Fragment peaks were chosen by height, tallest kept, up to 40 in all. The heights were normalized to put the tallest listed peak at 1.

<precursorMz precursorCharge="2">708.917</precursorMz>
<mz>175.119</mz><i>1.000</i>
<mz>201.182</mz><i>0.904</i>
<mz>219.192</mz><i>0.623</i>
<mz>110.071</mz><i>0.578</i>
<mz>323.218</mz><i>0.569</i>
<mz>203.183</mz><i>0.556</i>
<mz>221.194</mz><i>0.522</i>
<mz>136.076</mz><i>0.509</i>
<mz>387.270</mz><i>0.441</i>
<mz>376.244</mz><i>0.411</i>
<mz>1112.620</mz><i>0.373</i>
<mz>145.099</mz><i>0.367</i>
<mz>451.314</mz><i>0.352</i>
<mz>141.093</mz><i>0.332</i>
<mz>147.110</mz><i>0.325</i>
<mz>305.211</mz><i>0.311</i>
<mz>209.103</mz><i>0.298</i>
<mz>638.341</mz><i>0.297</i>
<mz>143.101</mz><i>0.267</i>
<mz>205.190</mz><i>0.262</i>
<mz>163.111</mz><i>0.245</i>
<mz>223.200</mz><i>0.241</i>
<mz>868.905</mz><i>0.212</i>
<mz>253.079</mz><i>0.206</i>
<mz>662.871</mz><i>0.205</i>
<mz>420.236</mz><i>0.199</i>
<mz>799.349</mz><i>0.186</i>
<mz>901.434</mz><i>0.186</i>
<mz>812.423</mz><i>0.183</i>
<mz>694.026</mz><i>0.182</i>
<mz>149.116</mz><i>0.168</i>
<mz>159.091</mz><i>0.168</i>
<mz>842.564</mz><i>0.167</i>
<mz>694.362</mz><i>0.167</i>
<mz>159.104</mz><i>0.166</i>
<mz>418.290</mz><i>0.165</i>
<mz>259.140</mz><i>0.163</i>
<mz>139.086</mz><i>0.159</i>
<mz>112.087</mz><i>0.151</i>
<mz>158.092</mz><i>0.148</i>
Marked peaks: -
Sequence: no confident match
Neutral mass: 1415.819 Da

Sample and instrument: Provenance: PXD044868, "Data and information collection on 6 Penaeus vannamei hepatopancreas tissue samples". Source species: Penaeus vannamei. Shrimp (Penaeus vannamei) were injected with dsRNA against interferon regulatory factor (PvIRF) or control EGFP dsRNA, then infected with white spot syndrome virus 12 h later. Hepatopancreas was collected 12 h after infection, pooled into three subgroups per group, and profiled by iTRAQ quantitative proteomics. Sample details: material: hepatopancreas; treatment: white spot syndrome virus infection; time: 12 h post infection. Proteolysis was carried out with trypsin. Mass spectrometer: Q Exactive HF.